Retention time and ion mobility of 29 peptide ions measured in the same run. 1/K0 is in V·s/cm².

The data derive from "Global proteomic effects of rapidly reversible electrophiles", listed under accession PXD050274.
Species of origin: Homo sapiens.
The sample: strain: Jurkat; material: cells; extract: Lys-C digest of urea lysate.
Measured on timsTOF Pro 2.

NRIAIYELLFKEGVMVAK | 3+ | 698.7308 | 42.8 min | 0.911
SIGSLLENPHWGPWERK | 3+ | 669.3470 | 37.2 min | 0.849
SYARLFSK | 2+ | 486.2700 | 24.4 min | 0.812
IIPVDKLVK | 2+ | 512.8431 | 28.7 min | 0.844
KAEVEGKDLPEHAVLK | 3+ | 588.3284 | 21.0 min | 0.830
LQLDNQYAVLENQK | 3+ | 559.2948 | 32.6 min | 0.817
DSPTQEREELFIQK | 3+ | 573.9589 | 28.1 min | 0.797
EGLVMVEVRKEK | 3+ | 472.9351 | 24.0 min | 0.722
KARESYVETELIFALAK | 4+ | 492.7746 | 38.9 min | 0.768
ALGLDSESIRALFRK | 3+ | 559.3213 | 37.9 min | 0.830
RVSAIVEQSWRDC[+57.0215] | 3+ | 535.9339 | 26.9 min | 0.731
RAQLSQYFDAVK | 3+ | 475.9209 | 30.6 min | 0.744
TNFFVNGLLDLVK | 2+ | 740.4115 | 52.3 min | 0.980
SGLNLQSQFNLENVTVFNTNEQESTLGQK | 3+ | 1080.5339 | 44.3 min | 1.040
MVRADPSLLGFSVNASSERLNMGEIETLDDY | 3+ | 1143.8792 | 45.7 min | 1.103
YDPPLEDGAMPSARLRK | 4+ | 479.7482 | 26.9 min | 0.754
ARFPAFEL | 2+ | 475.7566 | 40.2 min | 0.797
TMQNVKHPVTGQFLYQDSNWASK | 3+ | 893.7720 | 30.1 min | 0.963
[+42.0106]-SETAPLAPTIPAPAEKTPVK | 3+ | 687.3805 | 33.6 min | 0.941
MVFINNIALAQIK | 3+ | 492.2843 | 42.7 min | 0.763
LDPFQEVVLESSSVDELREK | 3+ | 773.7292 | 43.2 min | 0.988
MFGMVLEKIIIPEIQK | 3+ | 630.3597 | 47.0 min | 0.871
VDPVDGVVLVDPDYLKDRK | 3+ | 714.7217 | 36.3 min | 0.950
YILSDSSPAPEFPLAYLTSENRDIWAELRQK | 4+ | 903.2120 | 48.5 min | 1.044
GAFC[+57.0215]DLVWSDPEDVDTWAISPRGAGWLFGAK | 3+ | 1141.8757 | 51.7 min | 1.083
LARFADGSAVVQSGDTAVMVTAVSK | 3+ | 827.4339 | 34.7 min | 1.059
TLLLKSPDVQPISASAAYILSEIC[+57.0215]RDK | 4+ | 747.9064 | 47.4 min | 0.997
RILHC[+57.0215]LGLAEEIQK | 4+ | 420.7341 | 28.0 min | 0.717
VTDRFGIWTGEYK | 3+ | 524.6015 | 33.0 min | 0.772